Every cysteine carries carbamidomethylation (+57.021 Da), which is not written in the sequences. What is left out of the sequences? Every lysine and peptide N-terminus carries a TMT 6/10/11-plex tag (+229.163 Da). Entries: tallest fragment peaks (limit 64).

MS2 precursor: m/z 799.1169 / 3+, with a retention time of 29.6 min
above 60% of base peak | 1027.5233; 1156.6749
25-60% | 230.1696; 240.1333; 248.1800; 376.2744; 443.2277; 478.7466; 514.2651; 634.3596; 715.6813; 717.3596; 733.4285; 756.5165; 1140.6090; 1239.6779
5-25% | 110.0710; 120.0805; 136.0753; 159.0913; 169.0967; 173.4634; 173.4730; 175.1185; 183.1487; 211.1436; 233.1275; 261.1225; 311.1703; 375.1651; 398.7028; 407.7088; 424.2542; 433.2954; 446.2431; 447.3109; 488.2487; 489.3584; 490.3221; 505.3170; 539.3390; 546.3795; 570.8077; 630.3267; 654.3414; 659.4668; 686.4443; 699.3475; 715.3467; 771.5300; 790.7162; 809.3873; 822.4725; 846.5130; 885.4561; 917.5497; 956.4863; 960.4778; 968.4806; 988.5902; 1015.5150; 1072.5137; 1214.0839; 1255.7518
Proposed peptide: SEPSSPAAAIVPAAALVEEK
How sure: almost certain
Other contenders: -
Chemical formula: C101[13C]8H181N23[15N]2O34 | Bond coverage: 15 of 19 | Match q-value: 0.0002 | Species: Chaetomium thermophilum | Neutral mass: 2394.329 Da
Fragment matches: 376.2744 is y1 | 505.3170 is y2 | 634.3596 is y3 | 733.4285 is y4 | 846.5130 is y5 | 917.5497 is y6 | 988.5902 is y7 | 1156.6749 is y9 | 1255.7518 is y10 | 446.2431 is b2 | 630.3267 is b4 | 717.3596 is b5 | 885.4561 is b7 | 956.4863 is b8 | 1027.5233 is b9 | 1140.6090 is b10 | 1239.6779 is b11 | 699.3475 is b5-H2O | 169.0967 is int PA | 240.1333 is int PAA | 311.1703 is int PAAA | 424.2542 is int PAAAI | 230.1696 is tag ion

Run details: Organism(s): Thermochaetoides thermophila. Digested with trypsin. Setup: Q Exactive Plus, HCD.